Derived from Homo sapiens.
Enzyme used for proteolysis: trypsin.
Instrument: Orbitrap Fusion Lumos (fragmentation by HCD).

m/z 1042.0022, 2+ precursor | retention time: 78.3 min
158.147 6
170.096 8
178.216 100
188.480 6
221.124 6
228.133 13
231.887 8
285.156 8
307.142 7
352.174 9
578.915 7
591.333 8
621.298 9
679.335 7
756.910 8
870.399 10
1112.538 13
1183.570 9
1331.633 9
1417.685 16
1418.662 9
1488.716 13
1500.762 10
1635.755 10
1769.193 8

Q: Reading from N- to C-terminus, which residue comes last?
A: Residue: lysine (K).

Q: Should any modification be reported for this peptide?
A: Yes, the peptide is modified: a diglycine remnant of ubiquitin on K10 and carbamidomethylation on C16.

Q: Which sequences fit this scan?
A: VQGYFASFAK(+114.04)AYETVC(+57.02)K (confidence 0.99)

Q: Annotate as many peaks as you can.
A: b2 at 228.133, b3 at 285.156, y2 at 307.142, y7 at 870.399, y8 at 1112.538, y9 at 1183.570, y11 at 1417.685, y12 at 1488.716, y13 at 1635.755